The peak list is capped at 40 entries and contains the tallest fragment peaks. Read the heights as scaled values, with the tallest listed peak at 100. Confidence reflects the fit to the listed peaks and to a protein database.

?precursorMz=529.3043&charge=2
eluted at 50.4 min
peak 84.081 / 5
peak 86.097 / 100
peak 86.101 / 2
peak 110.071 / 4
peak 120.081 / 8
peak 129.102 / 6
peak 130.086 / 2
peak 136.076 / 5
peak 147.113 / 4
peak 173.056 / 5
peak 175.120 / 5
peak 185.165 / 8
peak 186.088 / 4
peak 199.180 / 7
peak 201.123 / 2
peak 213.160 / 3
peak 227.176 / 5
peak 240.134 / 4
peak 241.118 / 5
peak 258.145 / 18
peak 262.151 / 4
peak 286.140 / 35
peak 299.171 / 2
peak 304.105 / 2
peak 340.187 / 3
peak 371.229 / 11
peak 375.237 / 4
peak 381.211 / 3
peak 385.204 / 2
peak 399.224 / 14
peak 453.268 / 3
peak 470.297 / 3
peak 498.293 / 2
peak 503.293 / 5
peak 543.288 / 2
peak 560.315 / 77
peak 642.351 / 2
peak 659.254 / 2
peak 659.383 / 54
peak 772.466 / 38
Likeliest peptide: N(+0.98)GILVGQISR
Chance of being right: 99%
Modifications: deamidation on N1
Bond coverage: 8 of 9
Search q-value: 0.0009
Neutral mass: 1056.594 Da
Fragment annotation:
peak 84.081 / 5 n/a
peak 86.097 / 100 imm L/I
peak 86.101 / 2 n/a
peak 110.071 / 4 n/a
peak 120.081 / 8 n/a
peak 129.102 / 6 n/a
peak 130.086 / 2 n/a
peak 136.076 / 5 n/a
peak 147.113 / 4 n/a
peak 173.056 / 5 b2
peak 175.120 / 5 y1
peak 185.165 / 8 internal-LV-CO
peak 186.088 / 4 internal-GQ
peak 199.180 / 7 internal-IL-CO
peak 201.123 / 2 internal-IS
peak 213.160 / 3 internal-LV
peak 227.176 / 5 internal-IL
peak 240.134 / 4 n/a
peak 241.118 / 5 n/a
peak 258.145 / 18 a3
peak 262.151 / 4 y2
peak 286.140 / 35 b3
peak 299.171 / 2 internal-GQI
peak 304.105 / 2 n/a
peak 340.187 / 3 n/a
peak 371.229 / 11 a4
peak 375.237 / 4 y3
peak 381.211 / 3 b4-H2O
peak 385.204 / 2 n/a
peak 399.224 / 14 b4
peak 453.268 / 3 n/a
peak 470.297 / 3 a5
peak 498.293 / 2 b5
peak 503.293 / 5 y4
peak 543.288 / 2 y5-NH3
peak 560.315 / 77 y5
peak 642.351 / 2 y6-NH3
peak 659.254 / 2 n/a
peak 659.383 / 54 y6
peak 772.466 / 38 y7

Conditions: The sample comes from Maribacter sp. MAR_2009_72. Sample conditions: strain: MAR_2009_72 (DSM 29384); material: cells; medium: HaHa_100V with 0.3 g/L casamino acids; treatment: galactose; dose: 2 g/L; time: harvest at OD600 0.25. Enzyme: trypsin. Peptides were fragmented with HCD and the spectra were recorded on Q Exactive HF.